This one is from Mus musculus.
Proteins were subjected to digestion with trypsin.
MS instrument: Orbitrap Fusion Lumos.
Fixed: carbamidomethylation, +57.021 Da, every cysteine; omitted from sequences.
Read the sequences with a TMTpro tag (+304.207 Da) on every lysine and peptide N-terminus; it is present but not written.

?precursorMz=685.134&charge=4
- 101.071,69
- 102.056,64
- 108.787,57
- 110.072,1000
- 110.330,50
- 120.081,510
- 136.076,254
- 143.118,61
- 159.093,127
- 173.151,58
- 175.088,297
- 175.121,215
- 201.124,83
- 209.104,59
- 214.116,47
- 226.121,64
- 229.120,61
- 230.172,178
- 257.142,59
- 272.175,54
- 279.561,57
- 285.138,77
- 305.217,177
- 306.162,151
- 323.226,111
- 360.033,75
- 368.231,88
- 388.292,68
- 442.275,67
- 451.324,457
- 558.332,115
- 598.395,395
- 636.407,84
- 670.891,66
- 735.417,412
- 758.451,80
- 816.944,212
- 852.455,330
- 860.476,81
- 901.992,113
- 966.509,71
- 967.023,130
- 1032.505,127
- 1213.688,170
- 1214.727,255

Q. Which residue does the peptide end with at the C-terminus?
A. Lysine (K)

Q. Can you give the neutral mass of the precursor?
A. 2736.507 Da, from (m/z − 1.00728) × 4.

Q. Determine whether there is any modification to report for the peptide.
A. The answer is no.

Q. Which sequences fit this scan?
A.
1. VVDRPMLPQEYAVEAHFK	99%

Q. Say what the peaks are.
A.
- imm. Q, 101.071
- imm. E, 102.056
- imm. H, 110.072
- imm. F, 120.081
- imm. Y, 136.076
- int VE-CO, 201.124
- int AH, 209.104
- int PQ, 226.121
- int VE, 229.120
- int HF-CO, 257.142
- int HF, 285.138
- tag ion, 305.217
- y3++, 368.231
- y1+, 451.324
- b7++, 558.332
- y2+, 598.395
- b9++, 670.891
- b10++, 735.417
- b11++, 816.944
- b12++, 852.455
- b13++, 901.992
- b14++, 966.509

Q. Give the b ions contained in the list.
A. b7, b9, b10, b11, b12, b13 and b14.

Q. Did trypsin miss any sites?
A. It has none.